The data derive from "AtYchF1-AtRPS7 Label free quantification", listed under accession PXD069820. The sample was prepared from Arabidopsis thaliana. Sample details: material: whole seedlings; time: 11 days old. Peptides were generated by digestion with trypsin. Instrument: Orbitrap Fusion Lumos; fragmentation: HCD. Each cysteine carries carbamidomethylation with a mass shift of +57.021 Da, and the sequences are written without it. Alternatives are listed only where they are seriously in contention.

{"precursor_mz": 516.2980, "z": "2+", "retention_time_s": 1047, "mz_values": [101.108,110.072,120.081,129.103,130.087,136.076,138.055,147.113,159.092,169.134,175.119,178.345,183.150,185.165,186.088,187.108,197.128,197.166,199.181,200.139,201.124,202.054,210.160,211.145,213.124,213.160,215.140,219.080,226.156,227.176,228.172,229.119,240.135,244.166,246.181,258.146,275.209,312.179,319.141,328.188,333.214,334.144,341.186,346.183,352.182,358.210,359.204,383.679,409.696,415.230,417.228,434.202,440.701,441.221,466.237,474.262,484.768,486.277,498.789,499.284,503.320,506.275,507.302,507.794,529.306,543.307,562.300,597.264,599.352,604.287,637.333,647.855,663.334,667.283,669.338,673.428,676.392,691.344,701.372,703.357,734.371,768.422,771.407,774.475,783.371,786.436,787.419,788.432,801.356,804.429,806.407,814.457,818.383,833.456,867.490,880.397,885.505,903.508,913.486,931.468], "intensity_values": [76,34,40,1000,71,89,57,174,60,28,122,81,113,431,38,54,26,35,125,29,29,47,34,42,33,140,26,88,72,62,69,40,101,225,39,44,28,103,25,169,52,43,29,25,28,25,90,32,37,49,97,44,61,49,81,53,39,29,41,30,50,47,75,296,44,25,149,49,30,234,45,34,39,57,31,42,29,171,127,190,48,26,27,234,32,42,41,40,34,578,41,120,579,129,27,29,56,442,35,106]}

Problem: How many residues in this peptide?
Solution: Residues: 9.

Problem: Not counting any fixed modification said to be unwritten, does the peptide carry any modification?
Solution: Nope.

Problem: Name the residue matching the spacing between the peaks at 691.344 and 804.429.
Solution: The difference is 113.085, which corresponds to leucine or isoleucine (L/I), residue mass 113.084.

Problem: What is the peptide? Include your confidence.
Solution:
- KVLEFGNPK (firm)

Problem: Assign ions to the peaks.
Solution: 147.11 (y1) | 244.17 (y2) | 358.21 (y3) | 415.23 (y4) | 562.30 (y5) | 691.34 (y6) | 804.43 (y7) | 228.17 (b2) | 788.43 (b7) | 129.10 (y1-H2O) | 130.09 (y1-NH3) | 226.16 (y2-H2O) | 341.19 (y3-NH3) | 210.16 (b2-H2O) | 211.15 (b2-NH3) | 599.35 (b5-H2O) | 771.41 (b7-NH3) | 101.11 (a1) | 319.14 (internal-FGN) | 120.08 (Imm-F)
Looks chimeric with: VLDVYEHR [z=2] - 175.12 (y1) | 213.16 (b2) | 312.18 (y2) | 328.19 (b3) | 441.22 (y3) | 604.29 (y4) | 703.36 (y5) | 818.38 (y6) | 931.47 (y7)